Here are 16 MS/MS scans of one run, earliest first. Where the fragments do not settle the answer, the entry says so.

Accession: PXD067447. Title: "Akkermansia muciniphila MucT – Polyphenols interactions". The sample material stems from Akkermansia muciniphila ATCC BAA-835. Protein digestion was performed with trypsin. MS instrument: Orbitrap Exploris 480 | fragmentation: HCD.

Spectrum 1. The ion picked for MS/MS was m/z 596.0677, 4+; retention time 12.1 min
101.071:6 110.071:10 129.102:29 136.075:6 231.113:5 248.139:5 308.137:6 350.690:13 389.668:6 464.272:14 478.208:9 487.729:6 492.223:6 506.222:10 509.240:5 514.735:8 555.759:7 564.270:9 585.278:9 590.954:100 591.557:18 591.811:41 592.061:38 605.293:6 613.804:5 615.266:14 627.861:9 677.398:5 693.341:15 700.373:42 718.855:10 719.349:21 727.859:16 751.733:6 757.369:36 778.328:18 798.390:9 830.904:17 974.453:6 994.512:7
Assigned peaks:
101.071 a1
110.071 imm. H
129.102 y1-H2O
136.075 imm. Y
350.690 y6++
464.272 y8++
506.222 b10-NH3++
514.735 b10++
555.759 b11-NH3++
564.270 b11++
591.557 precursor-H2O++++
591.811 precursor-NH3++++
592.061 precursor-NH3++++ 13C
605.293 b12-NH3++
613.804 b12++
627.861 y11++
677.398 y12++
700.373 y6
718.855 b14-H2O++
719.349 b14-NH3++
727.859 b14++
751.733 y21+++
Candidate sequences:
1. QSGGRGQYGHVVIDVKPNERGK (prob. 0.90)
PTMs: none
Molecular formula: C101H165N35O32
Precursor mass error: +2.4 ppm
Backbone bonds with an ion: 6 of 21
Organism: Akkermansia muciniphila

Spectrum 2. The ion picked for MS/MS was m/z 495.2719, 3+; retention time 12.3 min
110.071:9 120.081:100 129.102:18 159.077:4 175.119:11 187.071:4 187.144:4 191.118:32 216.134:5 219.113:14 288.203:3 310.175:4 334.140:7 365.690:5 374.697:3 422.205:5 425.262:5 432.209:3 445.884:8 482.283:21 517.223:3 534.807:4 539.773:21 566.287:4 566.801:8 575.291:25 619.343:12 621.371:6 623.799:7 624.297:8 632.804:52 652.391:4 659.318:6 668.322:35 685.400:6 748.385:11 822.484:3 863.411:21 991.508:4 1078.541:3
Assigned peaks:
110.071 imm. H
175.119 y1
187.144 a2
425.262 y3
534.807 y10-CH4SO++
566.801 y10++
652.391 y6
Candidate sequences:
1. TLHPM(ox)VHGGLLHR (prob. 0.90)
PTMs: oxidation on M5
Molecular formula: C65H106N22O16S
Precursor mass error: +4.1 ppm
Backbone bonds with an ion: 4 of 12
Organism: Akkermansia muciniphila

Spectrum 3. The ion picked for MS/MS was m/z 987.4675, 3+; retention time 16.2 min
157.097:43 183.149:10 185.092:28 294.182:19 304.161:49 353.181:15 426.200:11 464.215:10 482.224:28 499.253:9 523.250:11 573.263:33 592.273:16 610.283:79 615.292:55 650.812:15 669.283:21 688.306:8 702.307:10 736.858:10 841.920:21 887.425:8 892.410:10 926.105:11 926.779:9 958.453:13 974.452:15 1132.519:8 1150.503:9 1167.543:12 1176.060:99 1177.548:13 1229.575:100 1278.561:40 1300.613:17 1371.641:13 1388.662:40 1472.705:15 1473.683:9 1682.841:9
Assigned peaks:
157.097 a2
185.092 b2
304.161 y2
353.181 b4
426.200 internal PAEQ
464.215 b5-H2O
482.224 b5
523.250 y10++
573.263 y5
592.273 b6-H2O
610.283 b6
615.292 y12++
650.812 y13++
669.283 internal PGQEEQ
702.307 y6
736.858 y15++
841.920 y17++
887.425 y8
892.410 b9
926.105 y27+++
958.453 y28+++
974.452 y9
1132.519 y11
1150.503 b11
1167.543 y23-NH3++
1176.060 y23++
1229.575 y12
1278.561 b12
1300.613 y13
1371.641 y14
1388.662 y27++
1472.705 y15
1682.841 y17
Candidate sequences:
1. SPPAEQPGQEEQPITAAPSASGKEPGDER (prob. 0.98)
PTMs: none
Molecular formula: C123H194N36O49
Precursor mass error: +0.4 ppm
Backbone bonds with an ion: 19 of 28
Organism: Akkermansia muciniphila

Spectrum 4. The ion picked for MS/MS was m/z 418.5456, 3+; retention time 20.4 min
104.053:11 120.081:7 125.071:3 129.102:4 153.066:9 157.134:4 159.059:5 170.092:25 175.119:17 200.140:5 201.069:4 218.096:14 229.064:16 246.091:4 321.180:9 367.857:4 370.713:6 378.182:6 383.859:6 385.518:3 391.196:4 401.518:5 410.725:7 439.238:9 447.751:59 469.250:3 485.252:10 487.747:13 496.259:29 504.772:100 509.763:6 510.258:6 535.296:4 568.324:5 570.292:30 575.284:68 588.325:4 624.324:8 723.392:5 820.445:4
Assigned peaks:
104.053 imm. M
120.081 imm. F
175.119 y1
218.096 a2
229.064 b2-NH3
246.091 b2
321.180 y4++
370.713 y5++
410.725 y6-NH3++
439.238 y7-NH3++
447.751 y7++
485.252 y3
496.259 y8-NH3++
504.772 y8++
570.292 y9++
624.324 y4-NH3
723.392 y5-NH3
820.445 y6-NH3
Candidate sequences:
1. NMNGPVRYFR (prob. 0.99)
PTMs: none
Molecular formula: C55H84N18O14S
Precursor mass error: +1.2 ppm
Backbone bonds with an ion: 7 of 9
Organism: Akkermansia muciniphila

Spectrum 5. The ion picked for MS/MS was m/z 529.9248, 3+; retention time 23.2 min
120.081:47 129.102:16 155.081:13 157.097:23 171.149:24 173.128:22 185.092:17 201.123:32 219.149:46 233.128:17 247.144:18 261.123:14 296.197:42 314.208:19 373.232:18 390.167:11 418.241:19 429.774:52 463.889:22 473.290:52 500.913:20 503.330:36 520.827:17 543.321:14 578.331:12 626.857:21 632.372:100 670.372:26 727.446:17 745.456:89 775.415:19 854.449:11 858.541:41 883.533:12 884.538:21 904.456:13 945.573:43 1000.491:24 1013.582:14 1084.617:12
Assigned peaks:
120.081 imm. F
129.102 y1-H2O
157.097 a2
185.092 b2
500.913 y14+++
854.449 y8
Candidate sequences:
1. SPGICFESAQHLNGK (prob. 0.60)
Another precursor seems to contribute: LSLLETVRK/2 at m/z 529.83, with b2 201.123, b3 314.208, y4 503.330, y5 632.372, y6 745.456, y7 858.541, y8 945.573

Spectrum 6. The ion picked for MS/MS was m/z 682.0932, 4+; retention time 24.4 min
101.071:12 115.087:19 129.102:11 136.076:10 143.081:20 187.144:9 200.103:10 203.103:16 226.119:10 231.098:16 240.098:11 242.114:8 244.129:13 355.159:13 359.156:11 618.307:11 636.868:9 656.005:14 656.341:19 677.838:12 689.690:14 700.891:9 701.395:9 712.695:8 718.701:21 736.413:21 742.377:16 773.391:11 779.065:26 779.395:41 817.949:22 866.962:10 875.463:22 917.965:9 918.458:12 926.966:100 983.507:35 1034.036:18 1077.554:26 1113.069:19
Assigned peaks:
101.071 imm. Q
115.087 a2
129.102 y1-H2O
136.076 imm. Y
143.081 b2
200.103 internal QA
203.103 internal TE-CO
226.119 b3-H2O
231.098 internal TE
244.129 b3
355.159 b4-H2O
359.156 internal TEQ
618.307 y16+++
636.868 y11++
656.005 y17+++
656.341 y17+++ 13C
677.838 precursor-NH3++++
689.690 y18+++
700.891 y12++
701.395 y12++ 13C
718.701 y19+++
736.413 y13++
742.377 y20+++
817.949 y14++
875.463 y15++
917.965 y16-H2O++
918.458 y16-NH3++
926.966 y16++
983.507 y17++
1034.036 y18++
1077.554 y19++
1113.069 y20++
Candidate sequences:
1. AATEQASTICDYAQEKGEVIRDKAK (prob. 0.99)
PTMs: none
Molecular formula: C114H189N33O42S
Precursor mass error: +1.8 ppm
Backbone bonds with an ion: 12 of 24
Organism: Akkermansia muciniphila

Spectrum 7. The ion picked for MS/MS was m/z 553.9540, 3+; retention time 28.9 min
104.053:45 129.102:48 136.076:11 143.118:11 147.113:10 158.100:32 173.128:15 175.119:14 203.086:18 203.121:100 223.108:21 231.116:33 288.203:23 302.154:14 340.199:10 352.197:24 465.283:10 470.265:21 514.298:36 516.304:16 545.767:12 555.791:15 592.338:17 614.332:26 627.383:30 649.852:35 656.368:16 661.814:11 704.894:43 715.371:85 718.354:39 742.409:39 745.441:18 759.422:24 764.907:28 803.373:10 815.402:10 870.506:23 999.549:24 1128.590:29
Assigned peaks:
104.053 imm. M
175.119 y1
203.086 internal MA
203.121 a2
231.116 b2
288.203 y2
302.154 internal VMA
514.298 y4
555.791 y9-H2O++
614.332 y10++
627.383 y5
649.852 y11++
715.371 y12++
742.409 y6
764.907 y13++
870.506 y7
999.549 y8
1128.590 y9
Candidate sequences:
1. MVMAVEEKDLPELR (prob. 0.99)
PTMs: none
Molecular formula: C71H122N18O23S2
Precursor mass error: +1.8 ppm
Backbone bonds with an ion: 12 of 13
Organism: Akkermansia muciniphila

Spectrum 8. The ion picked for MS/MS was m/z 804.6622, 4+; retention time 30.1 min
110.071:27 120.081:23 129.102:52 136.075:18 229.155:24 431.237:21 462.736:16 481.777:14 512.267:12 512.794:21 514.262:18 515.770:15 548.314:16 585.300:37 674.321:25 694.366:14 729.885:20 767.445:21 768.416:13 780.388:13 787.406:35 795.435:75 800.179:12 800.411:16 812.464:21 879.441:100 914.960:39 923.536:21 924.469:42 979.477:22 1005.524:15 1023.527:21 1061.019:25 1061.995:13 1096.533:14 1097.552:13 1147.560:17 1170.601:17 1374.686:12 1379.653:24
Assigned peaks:
110.071 imm. H
120.081 imm. F
136.075 imm. Y
431.237 y4
462.736 y8++
512.267 y9++
512.794 b9++
514.262 b4
548.314 b10++
585.300 b5
674.321 y6
694.366 b12++
729.885 b13++
767.445 a7
780.388 y14++
787.406 y7
795.435 b7
800.411 precursor-NH3++++
879.441 y16++
914.960 y17++
923.536 b8
924.469 y8
979.477 y18++
1005.524 y9-H2O
1023.527 y9
1061.019 y19++
1096.533 y20++
1170.601 y10
1374.686 y12
Candidate sequences:
1. LREDAPIKTAYEAPTNAGFFVHLQDAQGR (prob. 0.99)
PTMs: none
Molecular formula: C143H219N41O44
Precursor mass error: +1.2 ppm
Backbone bonds with an ion: 17 of 28
Organism: Akkermansia muciniphila

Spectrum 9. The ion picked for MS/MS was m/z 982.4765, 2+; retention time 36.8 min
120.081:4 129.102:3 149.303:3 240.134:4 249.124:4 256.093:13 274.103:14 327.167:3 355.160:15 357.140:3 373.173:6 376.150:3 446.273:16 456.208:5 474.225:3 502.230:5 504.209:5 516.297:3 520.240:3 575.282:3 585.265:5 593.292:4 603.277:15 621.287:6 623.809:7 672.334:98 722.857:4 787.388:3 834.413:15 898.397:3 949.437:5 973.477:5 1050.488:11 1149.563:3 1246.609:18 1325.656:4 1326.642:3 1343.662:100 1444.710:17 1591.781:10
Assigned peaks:
120.081 imm. F
249.124 internal FT
256.093 b3-H2O
274.103 b3
355.160 b4-H2O
373.173 b4
446.273 y4
502.230 b5-H2O
520.240 b5
575.282 y11++
593.292 a6
603.277 b6-H2O
621.287 b6
623.809 y12++
672.334 y13++
722.857 y14++
787.388 y15-H2O++
834.413 y8
949.437 y9
973.477 precursor-H2O++
1050.488 y10
1149.563 y11
1246.609 y12
1325.656 y13-H2O
1326.642 y13-NH3
1343.662 y13
1444.710 y14
1591.781 y15
Candidate sequences:
1. DGTVFTPPVTDGCLDGITR (prob. 0.99)
PTMs: none
Molecular formula: C84H134N22O30S
Precursor mass error: +1.4 ppm
Backbone bonds with an ion: 10 of 18
Organism: Akkermansia muciniphila

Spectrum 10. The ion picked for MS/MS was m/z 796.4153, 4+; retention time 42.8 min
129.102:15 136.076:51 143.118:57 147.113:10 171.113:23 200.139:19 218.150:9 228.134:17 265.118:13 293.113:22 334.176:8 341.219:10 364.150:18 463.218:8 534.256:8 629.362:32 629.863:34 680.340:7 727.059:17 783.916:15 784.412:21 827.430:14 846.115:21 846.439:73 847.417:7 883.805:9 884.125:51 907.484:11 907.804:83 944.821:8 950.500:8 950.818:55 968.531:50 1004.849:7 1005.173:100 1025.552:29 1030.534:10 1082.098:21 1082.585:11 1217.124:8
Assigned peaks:
129.102 y1-H2O
136.076 imm. Y
143.118 a2
147.113 y1
171.113 b2
200.139 y2-H2O
218.150 y2
334.176 b3
364.150 internal YEA
463.218 b4
534.256 b5
629.362 y12++
629.863 y12++ 13C
680.340 b18+++
783.916 y15++
784.412 y15++ 13C
883.805 y24+++
907.484 y25+++
950.500 y26+++
1004.849 y27+++
Candidate sequences:
1. AVYEALGWDVRQIDGHDIRAIESAVEAAK (prob. 0.90)
PTMs: none
Molecular formula: C140H220N40O45
Precursor mass error: +5.2 ppm
Backbone bonds with an ion: 9 of 28
Organism: Akkermansia muciniphila

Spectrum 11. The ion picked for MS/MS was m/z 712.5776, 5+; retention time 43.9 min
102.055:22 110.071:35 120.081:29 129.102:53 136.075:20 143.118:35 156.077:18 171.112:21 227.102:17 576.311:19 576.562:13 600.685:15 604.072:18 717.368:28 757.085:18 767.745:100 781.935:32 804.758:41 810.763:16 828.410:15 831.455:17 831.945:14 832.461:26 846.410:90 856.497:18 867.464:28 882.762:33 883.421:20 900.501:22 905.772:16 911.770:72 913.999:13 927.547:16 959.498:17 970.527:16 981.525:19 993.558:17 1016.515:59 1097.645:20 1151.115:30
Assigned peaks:
102.055 imm. E
110.071 imm. H
120.081 imm. F
129.102 y1-H2O
136.075 imm. Y
143.118 internal LG-CO
171.112 internal LG
227.102 internal EP
717.368 b7
767.745 y21+++
810.763 y22+++
828.410 b8-H2O
831.455 y16++
846.410 b8
856.497 y8
867.464 y24+++
927.547 y9
959.498 b9
981.525 y18++
1016.515 b10
1097.645 y11
1151.115 y21++
Candidate sequences:
1. GGARLFDELGIEPEIYHLNEAHGLAAAFHVLAK (prob. 0.90)
PTMs: none
Molecular formula: C163H248N44O46
Precursor mass error: +2.7 ppm
Backbone bonds with an ion: 11 of 32
Organism: Akkermansia muciniphila

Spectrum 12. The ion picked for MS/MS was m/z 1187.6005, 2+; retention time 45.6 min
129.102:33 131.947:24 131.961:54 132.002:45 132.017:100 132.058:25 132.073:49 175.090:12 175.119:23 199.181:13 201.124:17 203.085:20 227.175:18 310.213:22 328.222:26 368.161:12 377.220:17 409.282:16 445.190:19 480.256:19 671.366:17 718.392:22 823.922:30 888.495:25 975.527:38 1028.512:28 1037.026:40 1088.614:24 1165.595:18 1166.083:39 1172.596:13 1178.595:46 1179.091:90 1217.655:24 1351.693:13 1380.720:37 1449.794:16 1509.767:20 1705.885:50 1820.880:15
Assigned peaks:
175.090 a2
175.119 y1
203.085 b2
310.213 internal VPL
368.161 internal FGY
823.922 y15++
1028.512 b19++
1037.026 y19++
1178.595 precursor-H2O++
1179.091 precursor-NH3++
1351.693 y13-NH3
Candidate sequences:
1. AMVPLSEMFGYSTAIRTLSSGR (prob. 0.60)

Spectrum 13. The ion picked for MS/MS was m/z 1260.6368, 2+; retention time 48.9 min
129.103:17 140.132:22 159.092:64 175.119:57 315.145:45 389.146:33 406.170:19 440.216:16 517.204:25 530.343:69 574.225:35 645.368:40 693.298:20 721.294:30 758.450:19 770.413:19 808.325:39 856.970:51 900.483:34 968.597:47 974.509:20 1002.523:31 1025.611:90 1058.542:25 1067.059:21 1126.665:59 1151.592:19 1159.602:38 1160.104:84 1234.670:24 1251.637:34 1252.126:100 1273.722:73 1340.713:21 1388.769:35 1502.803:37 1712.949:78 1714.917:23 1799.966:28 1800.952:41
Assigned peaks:
159.092 imm. W
175.119 y1
315.145 internal WQ
389.146 b3
440.216 internal PLND
517.204 b4
530.343 y4
574.225 b5
645.368 y5
693.298 a6
721.294 b6
758.450 y6
808.325 b7
856.970 y15++
900.483 y16++
968.597 y8
1002.523 y18++
1025.611 y9
1126.665 y10
1159.602 y20++
1160.104 y20++ 13C
1251.637 precursor-H2O++
1252.126 precursor-NH3++
1273.722 y11
1388.769 y12
1502.803 y13
1712.949 y15
1799.966 y16
Candidate sequences:
1. SDWQGFSPLNDFTGPLLDNLKR (prob. 0.99)
PTMs: none
Molecular formula: C114H170N30O35
Precursor mass error: +5.8 ppm
Backbone bonds with an ion: 16 of 21
Organism: Akkermansia muciniphila

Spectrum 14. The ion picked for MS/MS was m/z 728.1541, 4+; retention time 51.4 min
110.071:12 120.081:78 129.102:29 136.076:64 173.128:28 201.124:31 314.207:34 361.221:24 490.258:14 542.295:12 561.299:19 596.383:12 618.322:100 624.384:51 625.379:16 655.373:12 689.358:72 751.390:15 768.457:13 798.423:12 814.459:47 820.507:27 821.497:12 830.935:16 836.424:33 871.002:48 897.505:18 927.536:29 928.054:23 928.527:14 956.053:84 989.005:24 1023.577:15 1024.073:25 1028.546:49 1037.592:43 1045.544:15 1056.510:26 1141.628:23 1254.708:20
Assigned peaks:
110.071 imm. H
120.081 imm. F
136.076 imm. Y
361.221 y3
490.258 y4
561.299 y5
618.322 y6
624.384 b6
689.358 y7
814.459 b16++
820.507 b8
836.424 y8
871.002 b17++
927.536 b18++
956.053 b19++
989.005 y19++
1037.592 b20++
1045.544 y20++
1056.510 y10
Candidate sequences:
1. RLPASVPVLGVCLGHQLLGYFAGAEVSR (prob. 0.90)
PTMs: none
Molecular formula: C132H213N37O35S
Precursor mass error: +4.4 ppm
Backbone bonds with an ion: 13 of 27
Organism: Akkermansia muciniphila

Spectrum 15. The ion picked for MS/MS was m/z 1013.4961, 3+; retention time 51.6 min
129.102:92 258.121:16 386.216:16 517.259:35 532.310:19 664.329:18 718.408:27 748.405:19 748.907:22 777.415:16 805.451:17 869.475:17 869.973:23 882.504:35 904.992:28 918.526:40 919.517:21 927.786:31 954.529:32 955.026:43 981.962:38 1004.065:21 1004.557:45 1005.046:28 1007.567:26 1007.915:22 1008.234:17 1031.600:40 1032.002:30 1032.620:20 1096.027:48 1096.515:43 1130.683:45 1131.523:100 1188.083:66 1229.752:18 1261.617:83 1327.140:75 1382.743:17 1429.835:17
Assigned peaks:
258.121 b2
386.216 b3
517.259 b4
664.329 b5
777.415 b6
927.786 y25+++
981.962 y18++
1096.027 y20++
1131.523 y21++
1188.083 y22++
1261.617 y23++
1327.140 y24++
Candidate sequences:
1. AWKMFLAEVSEEGLALMDDQTAREAAR (prob. 0.90)
PTMs: none
Molecular formula: C131H208N36O43S2
Precursor mass error: +0.9 ppm
Backbone bonds with an ion: 7 of 26
Organism: Akkermansia muciniphila
Another precursor seems to contribute: ITRPSDVLKLDQEIEAVVLSISVKEQK/3 at m/z 1013.25, with y4 532.310, y6 718.408, b8 882.504, y8 918.526, y10 1130.683, y11 1229.752, y13 1429.835

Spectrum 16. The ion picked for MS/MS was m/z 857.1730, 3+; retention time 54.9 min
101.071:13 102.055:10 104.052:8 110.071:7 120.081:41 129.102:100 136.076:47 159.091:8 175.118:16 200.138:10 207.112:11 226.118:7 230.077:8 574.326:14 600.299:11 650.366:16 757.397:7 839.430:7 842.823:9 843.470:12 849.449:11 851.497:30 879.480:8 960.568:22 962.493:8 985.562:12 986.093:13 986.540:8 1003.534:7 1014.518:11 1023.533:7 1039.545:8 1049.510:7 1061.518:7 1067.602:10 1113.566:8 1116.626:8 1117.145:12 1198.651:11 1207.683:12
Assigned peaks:
101.071 imm. Q
102.055 imm. E
136.076 imm. Y
175.118 y1
574.326 y9++
600.299 b6
650.366 y5
851.497 precursor-NH3+++
960.568 b17++
1067.602 b10
1198.651 y21-NH3++
Candidate sequences:
1. RGITGDILLQLLELRLDNVVYR (prob. 0.60)